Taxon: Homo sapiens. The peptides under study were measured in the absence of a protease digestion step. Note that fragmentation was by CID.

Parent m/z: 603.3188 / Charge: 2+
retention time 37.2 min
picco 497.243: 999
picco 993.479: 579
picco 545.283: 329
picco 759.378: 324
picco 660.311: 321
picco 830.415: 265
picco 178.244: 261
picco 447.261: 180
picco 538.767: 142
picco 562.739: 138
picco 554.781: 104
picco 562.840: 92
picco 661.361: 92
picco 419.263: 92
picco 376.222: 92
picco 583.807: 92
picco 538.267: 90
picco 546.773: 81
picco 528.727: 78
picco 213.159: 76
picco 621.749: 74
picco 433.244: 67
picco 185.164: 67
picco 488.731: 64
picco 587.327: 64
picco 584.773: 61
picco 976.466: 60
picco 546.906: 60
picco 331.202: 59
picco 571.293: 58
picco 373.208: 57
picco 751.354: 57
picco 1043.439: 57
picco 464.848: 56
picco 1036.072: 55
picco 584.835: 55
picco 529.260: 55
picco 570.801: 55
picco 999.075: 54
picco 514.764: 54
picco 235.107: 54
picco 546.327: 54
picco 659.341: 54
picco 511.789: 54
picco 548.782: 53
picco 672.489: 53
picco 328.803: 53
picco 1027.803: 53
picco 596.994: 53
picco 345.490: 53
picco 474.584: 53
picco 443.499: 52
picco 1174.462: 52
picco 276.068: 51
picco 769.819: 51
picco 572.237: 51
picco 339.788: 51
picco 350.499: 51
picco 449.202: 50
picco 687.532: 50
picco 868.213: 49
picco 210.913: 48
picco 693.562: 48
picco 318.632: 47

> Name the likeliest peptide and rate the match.
IVYAVDFNHK - firm

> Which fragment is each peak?
545.283 [y4]; 660.311 [y5]; 759.378 [y6]; 830.415 [y7]; 993.479 [y8]; 497.243 [y8^2]; 546.773 [y9^2]; 213.159 [b2]; 376.222 [b3]; 447.261 [b4]; 546.327 [b5]; 661.361 [b6]; 488.731 [y8-NH3^2]; 538.267 [y9-NH3^2]; 185.164 [a2]; 419.263 [a4]; 235.107 [int(YA)]; 433.244 [int(VYAV)]; 449.202 [int(YAVD)]

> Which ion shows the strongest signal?
The peak at m/z 497.243 is the ion y8^2, which here means the last 8 residues (YAVDFNHK), charge 2+.